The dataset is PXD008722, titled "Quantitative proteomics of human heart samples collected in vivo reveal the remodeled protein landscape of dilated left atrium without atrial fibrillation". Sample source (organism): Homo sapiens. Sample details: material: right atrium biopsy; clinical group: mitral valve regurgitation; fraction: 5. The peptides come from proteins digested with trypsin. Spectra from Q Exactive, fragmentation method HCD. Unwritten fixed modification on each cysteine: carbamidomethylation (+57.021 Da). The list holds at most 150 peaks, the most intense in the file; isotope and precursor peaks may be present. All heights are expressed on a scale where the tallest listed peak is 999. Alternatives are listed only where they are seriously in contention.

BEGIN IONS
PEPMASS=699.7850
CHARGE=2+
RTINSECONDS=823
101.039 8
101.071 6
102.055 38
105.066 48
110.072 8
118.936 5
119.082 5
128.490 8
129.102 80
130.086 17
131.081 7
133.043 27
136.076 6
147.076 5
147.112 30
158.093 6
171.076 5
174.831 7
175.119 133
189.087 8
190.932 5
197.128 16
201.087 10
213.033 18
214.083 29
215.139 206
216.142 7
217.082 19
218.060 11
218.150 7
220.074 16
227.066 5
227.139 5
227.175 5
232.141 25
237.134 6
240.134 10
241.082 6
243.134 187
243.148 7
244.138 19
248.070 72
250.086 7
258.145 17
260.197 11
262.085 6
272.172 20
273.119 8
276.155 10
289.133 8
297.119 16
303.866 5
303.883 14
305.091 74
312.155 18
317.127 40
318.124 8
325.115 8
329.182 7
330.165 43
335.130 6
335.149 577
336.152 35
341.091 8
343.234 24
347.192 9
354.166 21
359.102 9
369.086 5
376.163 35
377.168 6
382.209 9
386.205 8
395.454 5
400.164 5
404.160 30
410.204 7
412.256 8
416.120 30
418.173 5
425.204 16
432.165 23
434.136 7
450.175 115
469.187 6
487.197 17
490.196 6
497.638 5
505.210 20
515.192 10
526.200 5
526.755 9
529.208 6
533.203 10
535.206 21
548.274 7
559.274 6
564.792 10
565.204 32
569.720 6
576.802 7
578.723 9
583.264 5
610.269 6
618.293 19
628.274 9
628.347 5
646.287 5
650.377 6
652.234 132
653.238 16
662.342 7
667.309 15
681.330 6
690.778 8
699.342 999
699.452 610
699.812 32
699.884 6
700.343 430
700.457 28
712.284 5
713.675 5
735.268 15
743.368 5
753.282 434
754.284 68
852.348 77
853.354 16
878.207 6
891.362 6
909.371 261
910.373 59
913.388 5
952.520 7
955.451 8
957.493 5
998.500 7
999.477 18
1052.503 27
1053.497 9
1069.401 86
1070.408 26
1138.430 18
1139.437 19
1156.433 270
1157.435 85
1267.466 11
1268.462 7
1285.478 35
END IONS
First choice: LESCGVTSDN[Deamidated]CR
Confidence: 99%
Competing matches: none
Chemical formula: C52H87N17O24S2; Error: +0.2 ppm; Bond coverage: 11 of 11; Species: Homo sapiens; Measured neutral mass: 1397.555 Da; Stretches of unproven order: none
Assigned peaks: 102.055 (immonium E), 133.043 (immonium C(cam)), 158.093 (y1-NH3), 171.076 (int(TS-H2O)), 175.119 (y1), 189.087 (int(TS)), 215.139 (a2), 216.142 (a2 iso1), 217.082 (int(ES)), 218.060 (int(CG)), 220.074 (int(SC-CO)), 240.134 (int(GVT-H2O)), 243.134 (b2), 244.138 (b2 iso1), 248.070 (int(SC)), 258.145 (int(GVT)), 305.091 (int(SCG)), 312.155 (b3-H2O), 317.127 (int(CGV)), 318.124 (y2-NH3), 330.165 (b3), 335.149 (y2), 336.152 (y2 iso1), 404.160 (int(SCGV)), 418.173 (int(CGVT)), 432.165 (y3-H2O), 434.136 (int(ESCG)), 450.175 (y3), 490.196 (b4), 526.200 (y9-H2O++), 529.208 (b5-H2O), 535.206 (y9++), 565.204 (y4), 569.720 (y10-H2O++), 578.723 (y10++), 618.293 (a6), 628.274 (b6-H2O), 646.287 (b6), 652.234 (y5), 653.238 (y5 iso1), 690.778 (precursor-H2O++), 735.268 (y6-H2O), 753.282 (y6), 754.284 (y6 iso1), 852.348 (y7), 853.354 (y7 iso1), 891.362 (y8-H2O), 909.371 (y8), 910.373 (y8 iso1), 1069.401 (y9), 1070.408 (y9 iso1), 1138.430 (y10-H2O), 1139.437 (y10-H2O iso1), 1156.433 (y10), 1157.435 (y10 iso1), 1267.466 (y11-H2O), 1268.462 (y11-H2O iso1), 1285.478 (y11)